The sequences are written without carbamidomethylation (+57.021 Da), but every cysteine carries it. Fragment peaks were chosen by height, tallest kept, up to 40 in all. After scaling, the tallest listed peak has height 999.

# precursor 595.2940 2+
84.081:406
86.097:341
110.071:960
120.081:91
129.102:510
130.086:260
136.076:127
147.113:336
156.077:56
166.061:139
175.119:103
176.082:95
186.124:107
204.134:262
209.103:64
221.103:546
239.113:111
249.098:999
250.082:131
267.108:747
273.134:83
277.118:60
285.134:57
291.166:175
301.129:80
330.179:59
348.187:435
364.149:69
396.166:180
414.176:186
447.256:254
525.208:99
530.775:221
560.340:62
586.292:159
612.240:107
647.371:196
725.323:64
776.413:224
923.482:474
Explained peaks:
147.113,y1 +K
204.134,y2 +G
291.166,y3 +S
348.187,y4 +G
447.256,y5 +V
560.340,y6 +I
647.371,y7 +S
776.413,y8 +E
923.482,y9 +F
530.775,y10++ +H
267.108,b2 +EH
414.176,b3 +F
129.102,y1-H2O
130.086,y1-NH3
186.124,y2-H2O
330.179,y4-H2O
249.098,b2-H2O
396.166,b3-H2O
525.208,b4-H2O
612.240,b5-H2O
725.323,b6-H2O
239.113,a2
586.292,precursor-H2O++
277.118,int FE
285.134,int HF
364.149,int FES
84.081,imm K-NH3
86.097,imm L/I
110.071,imm H
120.081,imm F
Peptide: EHFESIVGSGK (prob. 0.99)
Elemental formula: C52H80N14O18
Cleavages seen: 10 of 10
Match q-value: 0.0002
Protein match: Uncharacterized protein (Cthe_2576, A3DIJ7)
Location: 411-421
Organism: Acetivibrio thermocellus
Neutral mass: 1188.573 Da

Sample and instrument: The sample: organism: SEM1b microbial consortium (Ruminiclostridium thermocellum, Coprothermobacter proteolyticus, Methanothermobacter thermautotrophicus and others); material: cells from culture; medium: spruce cellulose medium; time: 13 h. Protein digestion was performed with trypsin. Spectra were recorded on Q Exactive using HCD fragmentation.